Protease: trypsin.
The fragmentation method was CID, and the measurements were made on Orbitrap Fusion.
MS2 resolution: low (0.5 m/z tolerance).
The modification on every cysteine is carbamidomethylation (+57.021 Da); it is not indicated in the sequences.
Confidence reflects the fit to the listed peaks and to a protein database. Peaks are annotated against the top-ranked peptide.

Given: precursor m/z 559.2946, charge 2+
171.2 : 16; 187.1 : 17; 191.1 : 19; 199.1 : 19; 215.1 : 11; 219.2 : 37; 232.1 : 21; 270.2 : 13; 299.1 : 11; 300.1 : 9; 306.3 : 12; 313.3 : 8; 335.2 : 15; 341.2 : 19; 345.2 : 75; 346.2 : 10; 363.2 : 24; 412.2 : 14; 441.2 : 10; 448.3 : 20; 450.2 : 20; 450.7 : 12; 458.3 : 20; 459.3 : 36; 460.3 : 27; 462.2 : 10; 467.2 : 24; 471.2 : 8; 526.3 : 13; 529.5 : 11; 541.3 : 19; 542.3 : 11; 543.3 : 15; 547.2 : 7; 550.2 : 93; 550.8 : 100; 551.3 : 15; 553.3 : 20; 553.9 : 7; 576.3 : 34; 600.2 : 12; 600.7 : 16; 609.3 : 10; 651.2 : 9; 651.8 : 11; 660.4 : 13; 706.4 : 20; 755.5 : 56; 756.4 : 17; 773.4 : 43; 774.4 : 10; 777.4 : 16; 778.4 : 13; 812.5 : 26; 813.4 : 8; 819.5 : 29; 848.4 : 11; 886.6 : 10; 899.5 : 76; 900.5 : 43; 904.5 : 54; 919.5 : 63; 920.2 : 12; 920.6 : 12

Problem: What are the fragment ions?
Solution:
- 345.2: y(3)
- 458.3: y(4)
- 529.5: y(5)
- 755.5: y(7)
- 812.5: y(8)
- 899.5: y(9)
- 450.2: y(9)^2+
- 219.2: b(2)
- 306.3: b(3)
- 363.2: b(4)
- 660.4: b(7)
- 773.4: b(8)
- 191.1: a(2)
- 335.2: a(4)
- 550.8: prec-H2O^2+
- 756.4: y(7) isotope
- 774.4: b(8) isotope
- 813.4: y(8) isotope
- 900.5: y(9) isotope

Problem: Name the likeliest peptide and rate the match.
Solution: FASGPEALPTK
P(correct): 0.99

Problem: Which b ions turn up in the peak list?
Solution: b2, b3, b4, b7 and b8.